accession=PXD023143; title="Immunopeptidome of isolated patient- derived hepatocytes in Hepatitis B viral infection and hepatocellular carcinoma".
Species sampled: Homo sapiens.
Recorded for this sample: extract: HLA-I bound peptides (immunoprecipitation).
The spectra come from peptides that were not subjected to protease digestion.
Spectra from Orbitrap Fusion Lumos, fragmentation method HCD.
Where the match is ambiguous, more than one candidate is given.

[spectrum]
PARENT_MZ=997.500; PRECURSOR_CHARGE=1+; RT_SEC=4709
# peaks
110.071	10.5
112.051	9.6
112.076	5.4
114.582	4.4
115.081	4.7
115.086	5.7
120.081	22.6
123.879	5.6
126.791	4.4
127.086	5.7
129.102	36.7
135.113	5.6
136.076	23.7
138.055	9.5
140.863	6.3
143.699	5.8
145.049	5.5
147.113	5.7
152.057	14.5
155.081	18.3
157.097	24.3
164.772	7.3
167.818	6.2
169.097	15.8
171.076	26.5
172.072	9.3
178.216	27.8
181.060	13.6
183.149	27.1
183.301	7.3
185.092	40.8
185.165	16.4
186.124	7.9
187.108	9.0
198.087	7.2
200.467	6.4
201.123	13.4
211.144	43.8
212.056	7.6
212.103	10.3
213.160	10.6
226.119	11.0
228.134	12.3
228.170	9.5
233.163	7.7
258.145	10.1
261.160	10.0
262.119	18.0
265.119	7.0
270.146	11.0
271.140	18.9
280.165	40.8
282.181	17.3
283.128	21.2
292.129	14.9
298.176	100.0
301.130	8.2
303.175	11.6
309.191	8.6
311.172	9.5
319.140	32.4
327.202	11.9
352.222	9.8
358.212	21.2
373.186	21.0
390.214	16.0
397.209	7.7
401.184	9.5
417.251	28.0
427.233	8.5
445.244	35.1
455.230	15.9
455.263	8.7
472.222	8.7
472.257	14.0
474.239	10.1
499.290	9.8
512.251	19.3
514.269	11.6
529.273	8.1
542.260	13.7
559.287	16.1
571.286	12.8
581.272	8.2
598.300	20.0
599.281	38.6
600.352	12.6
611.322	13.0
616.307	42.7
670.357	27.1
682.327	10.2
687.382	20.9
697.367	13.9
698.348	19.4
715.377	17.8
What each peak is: 298.176 (b3+); 616.307 (b6+); 185.092 (b2+); 599.281 (b6-NH3+); 445.244 (b4+); 319.140 (int. FNG); 417.251 (a4+); 157.097 (a2+); 136.076 (immonium Y); 120.081 (immonium F); 283.128 (y2+); 358.212 (int. PLF); 687.382 (a7+); 598.300 (b6-H2O+); 698.348 (b7-NH3+); 271.140 (int. NGV); 715.377 (b7+); 559.287 (b5+); 472.257 (int. PLFN); 697.367 (b7-H2O+); 542.260 (b5-NH3+); 258.145 (int. GVT); 427.233 (b4-H2O+); 529.273 (int. PLFNG); 265.119 (y2-H2O+)
Ranking:
#1 SPLFNGVTY | very strong, 99%
Modified residues: none
Formula: C47H68N10O14
Backbone bonds with an ion: 6 of 8
Species: Homo sapiens
Precursor neutral mass: 996.493 Da
Residues the ladder does not order: S1-P2, T8-Y9